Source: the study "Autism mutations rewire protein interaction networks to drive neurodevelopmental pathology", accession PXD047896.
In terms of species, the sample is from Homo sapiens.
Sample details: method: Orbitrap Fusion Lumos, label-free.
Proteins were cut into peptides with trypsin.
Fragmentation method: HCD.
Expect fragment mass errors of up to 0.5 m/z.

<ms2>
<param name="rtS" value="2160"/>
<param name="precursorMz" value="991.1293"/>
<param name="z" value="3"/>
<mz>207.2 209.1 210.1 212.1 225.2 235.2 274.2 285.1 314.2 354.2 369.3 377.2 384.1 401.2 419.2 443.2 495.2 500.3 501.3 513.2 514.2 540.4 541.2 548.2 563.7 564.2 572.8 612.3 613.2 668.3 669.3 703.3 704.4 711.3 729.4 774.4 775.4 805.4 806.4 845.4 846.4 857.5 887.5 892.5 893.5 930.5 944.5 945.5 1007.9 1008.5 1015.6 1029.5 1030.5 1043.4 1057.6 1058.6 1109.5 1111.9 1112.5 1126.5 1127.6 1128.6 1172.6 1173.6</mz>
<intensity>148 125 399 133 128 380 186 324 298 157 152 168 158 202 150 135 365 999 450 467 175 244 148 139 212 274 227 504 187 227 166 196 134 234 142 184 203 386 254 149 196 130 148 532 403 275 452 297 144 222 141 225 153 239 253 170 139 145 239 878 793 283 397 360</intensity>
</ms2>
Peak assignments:
377.2  y3
540.4  y4
668.3  y5
805.4  y6
892.5  y7
1126.5  y9
1007.9  y18(2+)
1043.4  y19(2+)
1111.9  y20(2+)
369.3  b4
887.5  b8
1109.5  y9-17
1029.5  y8 or b10
806.4  y6 M+1
1127.6  y9 M+1
Peptide candidates:
- LAPSFSFHAAGLQMAGQMPHSHQYSDR: confident, 99%
PTMs: none; Formula: C130H191N39O38S2; Monoisotopic mass: 2970.3654 Da; Mass error: +0.2 ppm; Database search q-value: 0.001; Taxon: Homo sapiens; Neutral mass: 2970.366 Da; Order not fixed by the main ion series: L1-S4, F5-F7, A10-M18, P19-H20, S25-R27